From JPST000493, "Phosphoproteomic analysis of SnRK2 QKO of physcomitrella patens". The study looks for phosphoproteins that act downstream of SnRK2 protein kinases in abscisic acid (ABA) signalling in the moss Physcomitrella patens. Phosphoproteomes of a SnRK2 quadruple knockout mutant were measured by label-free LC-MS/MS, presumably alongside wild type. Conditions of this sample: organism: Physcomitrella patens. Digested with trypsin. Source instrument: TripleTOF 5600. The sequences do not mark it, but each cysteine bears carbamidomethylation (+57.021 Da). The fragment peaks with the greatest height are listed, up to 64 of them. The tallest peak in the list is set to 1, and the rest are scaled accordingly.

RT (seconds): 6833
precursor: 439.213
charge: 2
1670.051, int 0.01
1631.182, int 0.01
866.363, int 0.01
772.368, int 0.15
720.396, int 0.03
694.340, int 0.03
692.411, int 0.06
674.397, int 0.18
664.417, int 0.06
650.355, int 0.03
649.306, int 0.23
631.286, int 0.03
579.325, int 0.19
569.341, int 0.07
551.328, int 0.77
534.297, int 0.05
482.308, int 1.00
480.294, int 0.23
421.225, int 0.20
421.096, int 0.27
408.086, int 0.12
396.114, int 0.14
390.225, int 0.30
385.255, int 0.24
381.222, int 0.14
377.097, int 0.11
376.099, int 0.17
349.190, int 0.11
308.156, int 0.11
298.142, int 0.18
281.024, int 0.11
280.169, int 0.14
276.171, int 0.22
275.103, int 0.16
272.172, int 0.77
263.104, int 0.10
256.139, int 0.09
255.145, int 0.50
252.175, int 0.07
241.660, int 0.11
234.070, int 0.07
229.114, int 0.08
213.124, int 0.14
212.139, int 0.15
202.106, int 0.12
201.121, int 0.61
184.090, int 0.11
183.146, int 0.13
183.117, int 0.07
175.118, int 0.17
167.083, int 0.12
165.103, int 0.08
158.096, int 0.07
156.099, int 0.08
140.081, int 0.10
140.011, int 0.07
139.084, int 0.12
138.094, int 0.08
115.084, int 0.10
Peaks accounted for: 175.118 [y1]; 201.121 [a2]; 229.114 [b2]; 241.660 [y4++]; 255.145 [y2-NH3]; 272.172 [y2]; 276.171 [y5-H3PO4++]; 298.142 [b3-H3PO4]; 385.255 [y3]; 390.225 [precursor-H3PO4++]; 396.114 [b3]; 482.308 [y4]; 551.328 [y5-H3PO4]; 631.286 [y5-H2O]; 649.306 [y5]; 664.417 [y6-H3PO4]
Best match: DLS[Phospho]PLPR
Estimated confidence: 99%
Alternatives: none
Mods: phosphorylation on S3
Molecular formula: C35H61N10O14P
Bonds covered: 5 of 6
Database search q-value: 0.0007
Neutral mass: 876.411 Da